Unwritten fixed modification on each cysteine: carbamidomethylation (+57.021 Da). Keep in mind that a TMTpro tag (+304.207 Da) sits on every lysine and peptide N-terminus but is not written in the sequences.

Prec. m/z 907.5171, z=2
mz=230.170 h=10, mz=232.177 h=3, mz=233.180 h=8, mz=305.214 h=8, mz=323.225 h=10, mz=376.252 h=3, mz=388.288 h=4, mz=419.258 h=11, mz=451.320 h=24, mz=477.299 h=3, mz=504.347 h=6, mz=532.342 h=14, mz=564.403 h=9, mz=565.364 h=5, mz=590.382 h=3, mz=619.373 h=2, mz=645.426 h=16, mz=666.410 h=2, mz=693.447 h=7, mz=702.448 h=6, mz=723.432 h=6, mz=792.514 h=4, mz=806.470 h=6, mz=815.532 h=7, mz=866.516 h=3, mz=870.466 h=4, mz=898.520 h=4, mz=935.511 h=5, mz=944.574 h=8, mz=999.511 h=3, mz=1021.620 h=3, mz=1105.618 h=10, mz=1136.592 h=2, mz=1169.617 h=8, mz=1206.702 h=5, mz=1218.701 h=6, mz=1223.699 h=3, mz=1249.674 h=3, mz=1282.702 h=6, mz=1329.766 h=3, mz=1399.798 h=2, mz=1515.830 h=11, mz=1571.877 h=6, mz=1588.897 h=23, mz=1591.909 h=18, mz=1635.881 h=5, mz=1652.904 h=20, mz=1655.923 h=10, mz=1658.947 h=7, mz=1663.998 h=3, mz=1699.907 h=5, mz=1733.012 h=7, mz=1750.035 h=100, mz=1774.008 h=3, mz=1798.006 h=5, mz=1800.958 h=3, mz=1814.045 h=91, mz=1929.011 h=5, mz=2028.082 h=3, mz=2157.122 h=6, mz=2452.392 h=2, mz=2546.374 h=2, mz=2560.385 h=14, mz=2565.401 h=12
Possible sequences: {"NIIGLQ(deam)M(ox)GTNK": "near certain, 99%"}
Modified residues: deamidation on Q6 and oxidation on M7
Chemical formula: C66[13C]14H138N16[15N]4O24S
Calculated monoisotopic mass: 1813.0265 Da
Intensity explained: 42%
Taxon: Python bivittatus
Order not shown by the fragments: none
Peaks accounted for: 305.214: intact tag, 419.258: b1, 451.320: y1, 504.347: a2, 532.342: b2, 565.364: y2, 645.426: b3, 666.410: y3, 702.448: b4, 723.432: y4, 806.470: y5-CH4SO, 815.532: b5, 870.466: y5, 898.520: prec-H2O(2+), 935.511: y6-CH4SO, 944.574: b6, 999.511: y6, 1105.618: y8-CH4SO, 1169.617: y8, 1218.701: y9-CH4SO, 1249.674: b9, 1282.702: y9, 1814.045: prec

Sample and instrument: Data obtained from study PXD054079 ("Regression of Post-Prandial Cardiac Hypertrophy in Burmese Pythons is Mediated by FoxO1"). Biological source: Python bivittatus. The protease here was trypsin. The spectra were recorded on Q Exactive HF-X. Processing: isotope clusters collapsed and converted to charge 1; other peaks left as measured.